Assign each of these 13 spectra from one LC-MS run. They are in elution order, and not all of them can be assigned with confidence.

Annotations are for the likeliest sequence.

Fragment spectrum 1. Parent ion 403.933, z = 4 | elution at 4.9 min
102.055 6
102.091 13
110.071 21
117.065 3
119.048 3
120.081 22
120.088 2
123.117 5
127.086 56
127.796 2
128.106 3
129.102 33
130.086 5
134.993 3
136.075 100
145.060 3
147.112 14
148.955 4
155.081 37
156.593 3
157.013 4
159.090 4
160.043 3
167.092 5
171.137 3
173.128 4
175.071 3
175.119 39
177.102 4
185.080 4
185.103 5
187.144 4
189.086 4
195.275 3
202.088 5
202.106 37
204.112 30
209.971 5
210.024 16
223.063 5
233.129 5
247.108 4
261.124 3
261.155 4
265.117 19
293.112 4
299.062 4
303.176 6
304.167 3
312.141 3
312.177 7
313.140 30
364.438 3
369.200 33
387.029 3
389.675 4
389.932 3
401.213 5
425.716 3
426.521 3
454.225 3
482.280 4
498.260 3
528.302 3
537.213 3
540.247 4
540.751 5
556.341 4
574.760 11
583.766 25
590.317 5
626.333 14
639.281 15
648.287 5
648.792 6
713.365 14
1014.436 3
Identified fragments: 102.055 immonium E | 110.071 immonium H | 117.065 int. SG-CO | 127.086 a2 | 136.075 immonium Y | 145.060 int. SG | 155.081 b2 | 156.593 y2^2 | 175.071 int. SS | 175.119 y1 | 185.103 y3^2 | 233.129 y4-NH3^2 | 261.124 int. PY | 265.117 int. YE-CO | 293.112 int. YE | 312.177 y2 | 369.200 y3 | 389.675 y15^4 | 425.716 y8^2 | 454.225 y9^2 | 482.280 y4 | 540.247 y11^2 | 540.751 y11^2 13C | 574.760 y12-H2O^2 | 583.766 y12^2 | 626.333 y6 | 639.281 y13-H2O^2 | 648.287 y13^2 | 648.792 y13^2 13C | 713.365 y7
Likeliest peptide: GPYESGS[Formyl]GHSSGLGHR, 80%; alternatively GPYES[Formyl]GSGHSSGLGHR, 10%
The fragments leave the site open.
Protein: Hornerin (HRNR, Q86YZ3)
Organism: Homo sapiens

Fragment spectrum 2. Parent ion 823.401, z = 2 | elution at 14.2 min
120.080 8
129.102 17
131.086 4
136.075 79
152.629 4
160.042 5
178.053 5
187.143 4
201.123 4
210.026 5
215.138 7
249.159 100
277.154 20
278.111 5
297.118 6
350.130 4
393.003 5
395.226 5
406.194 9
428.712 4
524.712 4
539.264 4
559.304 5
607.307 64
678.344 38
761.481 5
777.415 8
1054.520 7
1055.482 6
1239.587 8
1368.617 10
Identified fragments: 120.080 immonium F | 129.102 y1-H2O | 136.075 immonium Y | 249.159 a2 | 277.154 b2 | 278.111 int. NY | 395.226 y3 | 406.194 b3 | 607.307 y5 | 678.344 y6 | 777.415 y7 | 1054.520 y9 | 1239.587 y11 | 1368.617 y12
Likeliest peptide: YIEANYNVAPDTFK isolated at M+1, 99%
Modifications: none
Backbone bonds with an ion: 7 of 13
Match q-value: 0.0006
Protein: Histone H1 (H1, P54671)
Organism: Dictyostelium discoideum

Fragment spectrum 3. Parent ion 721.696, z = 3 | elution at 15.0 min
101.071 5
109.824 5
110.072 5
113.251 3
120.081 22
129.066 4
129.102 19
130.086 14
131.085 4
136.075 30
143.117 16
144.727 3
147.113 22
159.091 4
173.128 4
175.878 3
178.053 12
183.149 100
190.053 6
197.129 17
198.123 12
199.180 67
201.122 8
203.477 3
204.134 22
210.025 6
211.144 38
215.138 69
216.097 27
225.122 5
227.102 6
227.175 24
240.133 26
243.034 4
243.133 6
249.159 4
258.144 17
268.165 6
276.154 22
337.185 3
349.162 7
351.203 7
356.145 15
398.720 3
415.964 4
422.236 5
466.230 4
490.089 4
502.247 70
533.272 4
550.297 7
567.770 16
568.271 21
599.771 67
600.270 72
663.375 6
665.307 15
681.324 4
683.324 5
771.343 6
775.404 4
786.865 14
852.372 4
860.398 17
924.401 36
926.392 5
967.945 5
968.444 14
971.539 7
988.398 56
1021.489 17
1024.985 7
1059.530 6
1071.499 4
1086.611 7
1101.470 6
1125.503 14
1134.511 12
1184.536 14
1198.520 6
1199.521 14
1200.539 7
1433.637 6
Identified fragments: 101.071 immonium Q | 110.072 immonium H | 120.081 immonium F | 129.102 y1-H2O | 130.086 y1-NH3 | 136.075 immonium Y | 147.113 y1 | 199.180 a2 | 227.175 b2 | 258.144 y2-H2O | 276.154 y2 | 349.162 int. PNH | 356.145 int. PEE | 502.247 y4 | 665.307 y5 | 681.324 y11^2 | 683.324 y17^3 | 786.865 y13^2 | 860.398 y14^2 | 967.945 y16^2 | 968.444 y16^2 13C | 1125.503 y9
Likeliest peptide: LLSQFPNHVANQFYPEEK isolated at M+2, 98%
Modifications: none
Backbone bonds with an ion: 10 of 17
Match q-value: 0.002
Protein: Nck-associated protein 1 homolog (napA, Q869Q3)
Organism: Dictyostelium discoideum

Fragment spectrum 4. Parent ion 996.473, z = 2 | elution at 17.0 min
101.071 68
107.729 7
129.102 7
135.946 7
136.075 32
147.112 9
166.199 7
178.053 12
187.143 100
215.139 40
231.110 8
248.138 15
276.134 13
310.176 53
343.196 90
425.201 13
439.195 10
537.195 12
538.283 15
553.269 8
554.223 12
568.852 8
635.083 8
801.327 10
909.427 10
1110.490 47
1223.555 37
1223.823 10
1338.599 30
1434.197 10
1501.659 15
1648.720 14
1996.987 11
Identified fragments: 101.071 immonium Q | 129.102 y1-H2O | 136.075 immonium Y | 147.112 y1 | 187.143 a2 | 215.139 b2 | 248.138 int. QF-CO | 276.134 int. QF | 310.176 y2 | 343.196 b3 | 425.201 y3 | 439.195 int. QFY | 538.283 y4 | 554.223 int. QFYD | 909.427 y7 | 1110.490 y9 | 1338.599 y11 | 1501.659 y12 | 1648.720 y13
Likeliest peptide: TLQFYDINSDQQLDYK isolated at M+1, 99%
Modifications: none
Backbone bonds with an ion: 10 of 15
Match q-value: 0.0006
Protein: Talin-A (talA, P0CE95)
Organism: Dictyostelium discoideum

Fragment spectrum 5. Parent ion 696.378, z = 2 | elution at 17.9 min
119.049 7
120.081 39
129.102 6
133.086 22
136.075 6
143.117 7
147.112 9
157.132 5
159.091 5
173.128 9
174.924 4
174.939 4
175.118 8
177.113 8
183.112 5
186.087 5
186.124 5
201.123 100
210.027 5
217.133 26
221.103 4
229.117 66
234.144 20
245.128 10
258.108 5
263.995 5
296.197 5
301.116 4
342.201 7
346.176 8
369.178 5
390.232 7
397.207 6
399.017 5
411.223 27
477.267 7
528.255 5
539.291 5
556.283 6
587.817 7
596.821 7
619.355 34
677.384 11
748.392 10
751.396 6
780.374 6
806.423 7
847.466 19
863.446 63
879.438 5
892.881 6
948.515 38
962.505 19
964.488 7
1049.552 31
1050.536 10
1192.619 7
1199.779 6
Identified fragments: 129.102 y1-H2O | 147.112 y1 | 201.123 a2 | 229.117 b2 | 234.144 y2 | 342.201 b3 | 390.232 y4 | 411.223 b4-H2O | 477.267 y5 | 677.384 y7 | 806.423 y8 | 863.446 y9 | 962.505 y10 | 1049.552 y11
Likeliest peptide: DILSVGESLSGVSK isolated at M+1, 99%
Modifications: none
Backbone bonds with an ion: 10 of 13
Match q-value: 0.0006
Protein: Poly [ADP-ribose] polymerase (DDB_G0286613, Q54LJ4)
Organism: Dictyostelium discoideum

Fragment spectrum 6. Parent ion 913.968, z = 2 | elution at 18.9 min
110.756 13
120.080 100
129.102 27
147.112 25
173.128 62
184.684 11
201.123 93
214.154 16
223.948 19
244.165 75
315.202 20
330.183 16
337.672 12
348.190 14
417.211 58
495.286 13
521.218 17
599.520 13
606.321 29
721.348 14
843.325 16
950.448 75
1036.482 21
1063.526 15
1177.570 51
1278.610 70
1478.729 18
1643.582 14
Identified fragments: 120.080 immonium F | 129.102 y1-H2O | 147.112 y1 | 173.128 a2 | 201.123 b2 | 244.165 y2 | 315.202 y3 | 330.183 b3-H2O | 348.190 b3 | 417.211 b4-H2O | 606.321 y5 | 721.348 y6 | 950.448 y8 | 1063.526 y9 | 1177.570 y10 | 1278.610 y11 | 1478.729 y13
Likeliest peptide: SLFSITNITQDYQAPK isolated at M+1, 99%
Modifications: none
Backbone bonds with an ion: 11 of 15
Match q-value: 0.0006
Protein: TSET complex member tstA (tstA, Q54NU8)
Organism: Dictyostelium discoideum

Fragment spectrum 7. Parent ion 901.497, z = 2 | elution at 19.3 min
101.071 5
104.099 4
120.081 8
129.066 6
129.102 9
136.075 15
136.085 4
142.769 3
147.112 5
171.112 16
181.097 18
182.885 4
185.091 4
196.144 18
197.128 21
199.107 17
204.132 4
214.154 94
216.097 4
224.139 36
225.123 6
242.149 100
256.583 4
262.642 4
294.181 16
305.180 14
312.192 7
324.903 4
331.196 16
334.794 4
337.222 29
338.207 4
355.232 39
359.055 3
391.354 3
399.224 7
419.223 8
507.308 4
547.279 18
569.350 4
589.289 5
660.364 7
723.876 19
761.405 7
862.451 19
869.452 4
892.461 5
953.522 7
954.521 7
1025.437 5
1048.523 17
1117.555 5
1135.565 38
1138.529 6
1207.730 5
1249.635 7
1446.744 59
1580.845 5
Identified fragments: 101.071 a1 | 129.102 y1-H2O | 147.112 y1 | 171.112 int. PT-CO | 181.097 int. PT-H2O | 199.107 int. PT | 204.132 y2 | 214.154 a2 | 216.097 int. NT | 224.139 b2-H2O | 225.123 b2-NH3 | 242.149 b2 | 294.181 int. LPT-H2O | 305.180 y3 | 312.192 int. LPT | 337.222 b3-H2O | 338.207 b3-NH3 | 355.232 b3 | 419.223 y4 | 547.279 y5 | 660.364 y6 | 723.876 y13^2 | 761.405 y7 | 862.451 y8 | 892.461 precursor-NH3^2 | 1048.523 y9 | 1117.555 y10-H2O | 1135.565 y10 | 1446.744 y13 | 1580.845 b14-NH3
Likeliest peptide: QILPTISWTTLQNTGK isolated at M+1, 99%
Modifications: none
Backbone bonds with an ion: 12 of 15
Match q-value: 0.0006
Protein: EGF-like domain-containing protein (DDB_G0270488, Q55E77)
Organism: Dictyostelium discoideum

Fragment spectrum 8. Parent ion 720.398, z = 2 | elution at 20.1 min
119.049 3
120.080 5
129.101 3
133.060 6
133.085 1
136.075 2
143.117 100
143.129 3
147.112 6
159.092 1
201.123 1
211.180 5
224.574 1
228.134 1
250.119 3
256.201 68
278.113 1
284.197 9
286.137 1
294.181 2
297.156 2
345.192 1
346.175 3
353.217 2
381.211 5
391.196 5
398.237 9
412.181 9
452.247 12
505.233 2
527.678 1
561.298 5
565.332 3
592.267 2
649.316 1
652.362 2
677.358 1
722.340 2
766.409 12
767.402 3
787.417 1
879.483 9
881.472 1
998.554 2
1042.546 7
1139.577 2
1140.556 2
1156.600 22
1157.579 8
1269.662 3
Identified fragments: 120.080 immonium F | 129.101 y1-H2O | 136.075 immonium Y | 143.117 a1 | 147.112 y1 | 201.123 int. SI | 228.134 int. LN | 250.119 int. NY-CO | 256.201 a2 | 278.113 int. NY | 284.197 b2 | 294.181 y2 | 381.211 y3 | 391.196 int. LNY | 398.237 b3 | 452.247 y4 | 561.298 b4 | 565.332 y5 | 652.362 y6 | 766.409 y7 | 879.483 y8 | 1042.546 y9 | 1139.577 y10-NH3 | 1156.600 y10 | 1269.662 y11
Likeliest peptide: [Carbamidomethyl]-LLNYINSIASFK, 85%
Modifications: carbamidomethylation on the N-terminus
Backbone bonds with an ion: 11 of 11
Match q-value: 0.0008
Protein: ATP synthase subunit alpha, mitochondrial (atp1, Q9XPJ9)
Organism: Dictyostelium discoideum

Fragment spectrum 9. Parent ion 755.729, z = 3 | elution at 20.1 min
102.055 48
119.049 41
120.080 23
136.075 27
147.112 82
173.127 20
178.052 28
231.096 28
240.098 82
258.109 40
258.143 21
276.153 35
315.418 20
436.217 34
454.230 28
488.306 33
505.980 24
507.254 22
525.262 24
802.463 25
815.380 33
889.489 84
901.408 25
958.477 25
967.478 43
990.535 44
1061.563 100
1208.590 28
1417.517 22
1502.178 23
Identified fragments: 102.055 a1 | 147.112 y1 | 231.096 int. TE | 240.098 b2-H2O | 258.109 b2 | 258.143 y2-H2O | 276.153 y2 | 454.230 b4-H2O | 488.306 y4 | 525.262 b5-H2O | 802.463 y7 | 889.489 y8 | 990.535 y9 | 1061.563 y10 | 1208.590 y11
Likeliest peptide: EQLTALVTEAM[Oxidation]ATSSQVLVEK isolated at M+1, 90%
Modifications: oxidation on M11
Backbone bonds with an ion: 9 of 20
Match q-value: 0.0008
Protein: Multifunctional protein pyr1-3 (pyr1-3, P20054)
Organism: Dictyostelium discoideum

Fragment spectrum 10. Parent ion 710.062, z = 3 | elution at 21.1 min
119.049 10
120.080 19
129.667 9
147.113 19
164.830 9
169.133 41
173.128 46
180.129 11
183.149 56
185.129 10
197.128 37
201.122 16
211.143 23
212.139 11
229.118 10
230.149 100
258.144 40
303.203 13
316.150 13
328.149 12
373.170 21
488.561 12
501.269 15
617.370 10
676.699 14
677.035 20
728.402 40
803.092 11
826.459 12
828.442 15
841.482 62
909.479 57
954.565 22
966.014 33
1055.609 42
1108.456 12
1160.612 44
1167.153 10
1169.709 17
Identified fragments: 147.113 y1 | 169.133 a2 | 183.149 int. PL-CO | 185.129 int. LA | 197.128 b2 | 201.122 int. DL-CO | 211.143 int. PL | 229.118 int. DL | 258.144 y2-NH3 | 501.269 y4 | 676.699 y17^3 | 677.035 y17^3 13C | 728.402 y6 | 841.482 y7 | 909.479 y15^2 | 954.565 y8 | 966.014 y16^2 | 1055.609 y9
Likeliest peptide: VPLYEEDLLTILARPEQK isolated at M+1, 90%
Modifications: none
Backbone bonds with an ion: 9 of 17
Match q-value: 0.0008
Protein: WD40 repeat-containing protein (DDB_G0293070, Q54CB5)
Organism: Dictyostelium discoideum

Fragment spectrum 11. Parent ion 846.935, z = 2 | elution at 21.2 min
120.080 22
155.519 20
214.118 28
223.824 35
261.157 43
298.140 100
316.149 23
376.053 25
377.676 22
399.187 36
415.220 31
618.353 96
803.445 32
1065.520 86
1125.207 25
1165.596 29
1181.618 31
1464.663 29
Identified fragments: 120.080 immonium F | 214.118 int. VN | 261.157 y2 | 298.140 b3-H2O | 316.149 b3 | 415.220 b4 | 618.353 y5 | 803.445 y7 | 1065.520 y9
Likeliest peptide: DSIVNVFN[Deamidated]NAPFINK, 50%; alternatively DSIVN[Deamidated]VFNNAPFINK, 30%

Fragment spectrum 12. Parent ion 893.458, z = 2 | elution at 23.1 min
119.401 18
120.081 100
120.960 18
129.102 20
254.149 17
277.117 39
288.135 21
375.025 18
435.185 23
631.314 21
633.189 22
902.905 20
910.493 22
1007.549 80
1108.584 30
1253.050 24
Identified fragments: 120.081 immonium F | 129.102 y1-H2O | 277.117 int. FE | 288.135 b3-H2O | 435.185 b4 | 910.493 y8 | 1007.549 y9 | 1108.584 y10
Likeliest peptide: GTFELETPFGVELFAK isolated at M+1, 90%
Modifications: none
Backbone bonds with an ion: 4 of 15
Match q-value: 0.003
Protein: Ubiquitin domain-containing protein (DDB_G0269462, Q55DZ2)
Organism: Dictyostelium discoideum

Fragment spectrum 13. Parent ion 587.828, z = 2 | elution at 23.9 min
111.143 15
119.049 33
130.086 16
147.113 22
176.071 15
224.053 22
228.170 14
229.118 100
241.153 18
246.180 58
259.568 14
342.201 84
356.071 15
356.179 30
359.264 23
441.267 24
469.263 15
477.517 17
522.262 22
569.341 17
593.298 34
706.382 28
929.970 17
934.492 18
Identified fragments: 241.153 b2 | 342.201 int. IDL | 356.179 b3 | 441.267 a4 | 469.263 b4 | 522.262 y4 | 593.298 y5 | 706.382 y6 | 934.492 y8
Likeliest peptide: [Formyl]-VIDLLAPYSR, 85%
Modifications: formylation on the N-terminus
Backbone bonds with an ion: 5 of 9
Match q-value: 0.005
Protein: ATP synthase F(1) complex catalytic subunit beta, mitochondrial (atp5f1b, Q55CS9)
Organism: Dictyostelium discoideum

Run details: The study's record names Dictyostelium discoideum and Salmonella enterica subsp. enterica serovar Typhimurium str. 14028S. Recorded for this sample: fraction: gel slice 1. The protease used was trypsin. For these measurements the instrument was Q Exactive and fragmentation was done by HCD.